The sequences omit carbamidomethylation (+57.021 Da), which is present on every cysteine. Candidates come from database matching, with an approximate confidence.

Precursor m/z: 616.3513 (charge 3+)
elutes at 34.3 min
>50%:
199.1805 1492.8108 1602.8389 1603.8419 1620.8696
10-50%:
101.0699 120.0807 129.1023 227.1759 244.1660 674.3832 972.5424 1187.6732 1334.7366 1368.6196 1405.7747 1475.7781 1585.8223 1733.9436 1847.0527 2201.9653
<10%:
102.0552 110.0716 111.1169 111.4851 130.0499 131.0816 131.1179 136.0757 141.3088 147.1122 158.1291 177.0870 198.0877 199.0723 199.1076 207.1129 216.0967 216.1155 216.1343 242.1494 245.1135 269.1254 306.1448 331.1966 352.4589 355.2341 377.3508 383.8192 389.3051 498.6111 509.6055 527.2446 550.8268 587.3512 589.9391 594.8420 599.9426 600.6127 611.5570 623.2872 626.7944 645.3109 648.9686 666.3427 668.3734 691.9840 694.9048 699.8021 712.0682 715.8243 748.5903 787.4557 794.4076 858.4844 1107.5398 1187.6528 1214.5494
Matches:
#1 LLQSAFSKNALSKQSPK (secure)
Elemental formula: C82H139N23O25
Monoisotopic mass: 1846.0312 Da
Precursor mass error: +0.4 ppm
Matched intensity: 76%
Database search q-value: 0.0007
Organism: Mus musculus
Observed mass: 1846.032 Da
Stretches of unproven order: N9-A10
Matched peaks:
1603.84 y15-NH3
1620.87 y15
1492.81 y14
1602.84 y15-H2O
199.18 a2
1733.94 y16
129.10 y1-H2O
1405.77 y13
674.38 y6
1334.74 y12
101.07 immonium Q
227.18 b2
972.54 y9
244.17 y2
120.08 immonium F
1475.78 y14-NH3
1187.67 y11
331.20 y3
787.46 y7
858.48 b8-NH3
216.13 SK internal
216.10 QS internal
355.23 b3
147.11 y1
587.35 y5
694.90 b13^2
242.15 LQ internal
550.83 y10^2
306.14 SAF internal
198.09 QS-H2O internal

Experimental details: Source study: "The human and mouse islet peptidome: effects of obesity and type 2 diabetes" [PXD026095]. Species listed for the study: Homo sapiens and Mus musculus. Undigested sample; no protease applied. These spectra were measured on Q Exactive.